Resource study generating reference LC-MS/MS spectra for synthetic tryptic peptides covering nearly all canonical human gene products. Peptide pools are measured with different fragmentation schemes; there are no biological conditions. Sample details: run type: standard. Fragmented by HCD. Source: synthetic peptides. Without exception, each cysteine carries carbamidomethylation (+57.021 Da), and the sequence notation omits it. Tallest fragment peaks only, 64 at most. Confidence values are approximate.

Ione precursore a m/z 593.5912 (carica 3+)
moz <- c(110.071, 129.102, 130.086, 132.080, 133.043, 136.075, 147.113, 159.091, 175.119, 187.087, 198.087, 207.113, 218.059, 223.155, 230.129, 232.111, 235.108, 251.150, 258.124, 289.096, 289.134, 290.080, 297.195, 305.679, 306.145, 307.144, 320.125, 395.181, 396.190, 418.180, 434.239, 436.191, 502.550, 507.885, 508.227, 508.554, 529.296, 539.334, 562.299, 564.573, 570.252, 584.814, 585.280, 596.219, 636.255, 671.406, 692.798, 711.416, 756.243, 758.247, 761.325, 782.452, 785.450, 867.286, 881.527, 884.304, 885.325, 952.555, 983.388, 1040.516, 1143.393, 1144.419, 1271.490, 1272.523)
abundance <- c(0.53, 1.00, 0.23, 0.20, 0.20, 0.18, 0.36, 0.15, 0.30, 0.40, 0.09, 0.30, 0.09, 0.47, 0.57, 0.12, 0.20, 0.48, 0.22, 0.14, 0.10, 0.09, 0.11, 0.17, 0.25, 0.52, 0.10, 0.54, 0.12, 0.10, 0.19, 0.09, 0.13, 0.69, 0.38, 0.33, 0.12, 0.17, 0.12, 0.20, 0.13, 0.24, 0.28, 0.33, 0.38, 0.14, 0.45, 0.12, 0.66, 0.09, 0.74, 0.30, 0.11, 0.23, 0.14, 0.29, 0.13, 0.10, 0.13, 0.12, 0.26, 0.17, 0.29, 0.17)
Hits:
1) AWHIKCVQCCECK (0.99)
Modifications: only the fixed ones | Monoisotopic mass: 1777.7521 Da | Error: -0.2 ppm | Neutral mass: 1777.752 Da | Order taken from the database: A1-W2
Assigned peaks: 147.11 y1+, 307.14 y2+, 436.19 y3+, 596.22 y4+, 756.24 y5+, 884.30 y6+, 983.39 y7+, 1143.39 y8+, 1271.49 y9+, 636.26 y9++, 692.80 y10++, 761.33 y11++, 507.89 y11+++, 258.12 b2+, 395.18 b3+, 129.10 y1-H2O+, 130.09 y1-NH3+, 289.13 y2-H2O+, 418.18 y3-H2O+, 867.29 y6-NH3+, 230.13 a2+, 223.16 int. HI-CO, 251.15 int. HI, 289.10 int. QC, 290.08 int. CE, 110.07 H immonium, 133.04 C(cam) immonium, 159.09 W immonium